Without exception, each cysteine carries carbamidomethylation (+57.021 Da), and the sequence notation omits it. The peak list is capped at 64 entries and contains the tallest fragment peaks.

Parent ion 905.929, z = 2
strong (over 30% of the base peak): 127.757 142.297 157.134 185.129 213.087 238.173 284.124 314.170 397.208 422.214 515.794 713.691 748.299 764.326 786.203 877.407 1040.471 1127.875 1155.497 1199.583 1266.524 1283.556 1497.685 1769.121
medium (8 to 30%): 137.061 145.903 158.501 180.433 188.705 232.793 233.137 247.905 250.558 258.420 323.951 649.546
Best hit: IAETLQDYINNEEMK
ID confidence: 0.99
Could also be: none close
Modified residues: none; Chemical formula: C77H123N19O29S; Monoisotopic mass: 1809.8455 Da; Intensity explained: 47%; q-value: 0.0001; Source protein: Vitellogenin domain-containing protein (apobb.1, A0A671W882); Protein positions: 1972-1986; Residues the ladder does not order: I1-A2, T4-L5, N10-K15
Peak assignments: a2 (157.134), b2 (185.129), b3 (314.170), b4-H2O (397.208), y6 (764.326), y7 (877.407), y8 (1040.471), y9 (1155.497), y10-NH3 (1266.524), y10 (1283.556), y12 (1497.685)

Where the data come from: The sample material stems from Sparus aurata. The sample: material: liver; trial: overcrowding; time: 54 days. enzyme=trypsin. Note that the instrument was Q Exactive.